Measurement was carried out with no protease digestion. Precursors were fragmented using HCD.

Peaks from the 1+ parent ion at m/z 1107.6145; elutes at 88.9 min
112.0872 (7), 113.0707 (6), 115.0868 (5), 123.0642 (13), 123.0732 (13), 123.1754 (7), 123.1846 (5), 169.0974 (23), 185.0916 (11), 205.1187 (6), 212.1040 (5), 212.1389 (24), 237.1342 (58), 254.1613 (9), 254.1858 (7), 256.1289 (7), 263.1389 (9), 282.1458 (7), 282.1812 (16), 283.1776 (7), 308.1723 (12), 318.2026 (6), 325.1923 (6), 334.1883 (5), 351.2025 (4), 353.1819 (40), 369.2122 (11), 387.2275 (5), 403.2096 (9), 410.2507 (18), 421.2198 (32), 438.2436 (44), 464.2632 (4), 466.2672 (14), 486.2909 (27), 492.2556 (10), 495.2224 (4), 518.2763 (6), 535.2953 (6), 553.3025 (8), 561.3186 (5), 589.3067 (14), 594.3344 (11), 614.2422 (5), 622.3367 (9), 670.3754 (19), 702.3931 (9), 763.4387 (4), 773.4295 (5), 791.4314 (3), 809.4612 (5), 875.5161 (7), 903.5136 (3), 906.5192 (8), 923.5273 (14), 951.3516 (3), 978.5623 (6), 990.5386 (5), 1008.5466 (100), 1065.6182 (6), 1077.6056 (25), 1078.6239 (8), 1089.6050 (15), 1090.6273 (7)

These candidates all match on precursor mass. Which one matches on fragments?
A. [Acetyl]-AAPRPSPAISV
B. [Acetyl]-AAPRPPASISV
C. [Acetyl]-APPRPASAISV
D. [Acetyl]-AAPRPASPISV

A
Per candidate, the matched b and y ions number 12 for A, 10 for B, 6 for C and 10 for D.

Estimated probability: 99%
Fragment matches:
  438.2436 b4
  353.1819 PSPA internal
  486.2909 y5
  670.3754 y7
  410.2507 a4
  282.1812 PAI internal
  1089.6050 precursor-18
  923.5273 y9
  466.2672 PSPAI internal
  185.0916 b2
  369.2122 SPAI internal
  594.3344 a6
  622.3367 b6
  906.5192 y9-17
  256.1289 SPA internal
  112.0872 Imm-R-17
  282.1458 b3
  535.2953 b5
  518.2763 b5-17
  318.2026 y3
  205.1187 y2
  809.4612 y8-17
  990.5386 b10
  903.5136 b9